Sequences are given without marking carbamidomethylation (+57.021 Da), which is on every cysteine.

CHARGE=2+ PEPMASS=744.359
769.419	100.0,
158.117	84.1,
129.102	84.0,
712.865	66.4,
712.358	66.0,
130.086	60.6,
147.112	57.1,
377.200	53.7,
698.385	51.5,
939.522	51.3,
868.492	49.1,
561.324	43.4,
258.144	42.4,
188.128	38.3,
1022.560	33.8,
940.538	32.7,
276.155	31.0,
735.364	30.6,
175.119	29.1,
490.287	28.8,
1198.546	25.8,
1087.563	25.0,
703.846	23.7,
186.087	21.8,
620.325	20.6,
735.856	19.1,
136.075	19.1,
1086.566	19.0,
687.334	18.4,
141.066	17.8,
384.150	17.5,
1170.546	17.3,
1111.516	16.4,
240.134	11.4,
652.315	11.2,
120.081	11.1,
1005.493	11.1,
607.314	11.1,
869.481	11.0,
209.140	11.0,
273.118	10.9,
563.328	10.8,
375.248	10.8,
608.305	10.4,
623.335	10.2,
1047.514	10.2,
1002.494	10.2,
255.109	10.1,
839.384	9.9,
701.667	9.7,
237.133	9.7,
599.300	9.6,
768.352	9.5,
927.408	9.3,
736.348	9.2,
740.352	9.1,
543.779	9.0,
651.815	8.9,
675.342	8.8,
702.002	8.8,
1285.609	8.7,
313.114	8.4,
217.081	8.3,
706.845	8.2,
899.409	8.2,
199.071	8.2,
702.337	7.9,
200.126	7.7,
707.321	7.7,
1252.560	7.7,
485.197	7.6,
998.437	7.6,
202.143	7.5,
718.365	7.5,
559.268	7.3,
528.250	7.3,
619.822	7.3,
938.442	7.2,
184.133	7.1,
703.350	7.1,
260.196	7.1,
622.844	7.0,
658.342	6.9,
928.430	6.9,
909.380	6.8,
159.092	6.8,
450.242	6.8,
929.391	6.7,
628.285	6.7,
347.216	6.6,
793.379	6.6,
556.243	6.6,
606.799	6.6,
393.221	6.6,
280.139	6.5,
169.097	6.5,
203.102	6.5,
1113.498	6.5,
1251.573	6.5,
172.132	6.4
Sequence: GGASEM(ox)AVAHALTEK
Assignment confidence: almost certain
Mods: oxidation on M6
Chemical formula: C61H102N18O23S
Calculated mass: 1486.7086 Da
Source protein: T-complex protein 1 subunit gamma (CCT3, P49368)
Organism: Homo sapiens
Measured neutral mass: 1486.703 Da
Residues the ladder does not order: none
Peak assignments: 769.419 (y7), 129.102 (y1-H2O), 712.865 (precursor-CH4SO^2+ isotope), 712.358 (precursor-CH4SO^2+), 130.086 (y1-NH3), 147.112 (y1), 377.200 (y3), 698.385 (y6), 939.522 (y9), 868.492 (y8), 561.324 (y5), 258.144 (y2-H2O), 1022.560 (y10-CH4SO), 276.155 (y2), 735.364 (precursor-H2O^2+), 490.287 (y4), 1087.563 (y10 isotope), 186.087 (b3), 735.856 (precursor-NH3^2+), 1086.566 (y10), 687.334 (y13^2+), 384.150 (b5-H2O), 1111.516 (b12), 652.315 (y12^2+ isotope), 273.118 (b4), 608.305 (y11^2+), 1047.514 (b12-CH4SO), 255.109 (b4-H2O), 599.300 (y11-H2O^2+), 927.408 (b10), 543.779 (y10^2+), 651.815 (y12^2+), 1285.609 (y12-NH3), 217.081 (internal-SE), 706.845 (y14-H2O^2+), 199.071 (internal-SE-H2O), 485.197 (b6-CH4SO), 998.437 (b11), 619.822 (y12-CH4SO^2+), 909.380 (b10-H2O), 606.799 (b13^2+), 393.221 (internal-AHAL), 280.139 (internal-AHA)

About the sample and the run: This sample is of Homo sapiens origin. Experimental condition: run type: fraction series; strain: HEK293; material: cells; dose: 250 µg peptide; fraction: 03. The fragmentation method was HCD.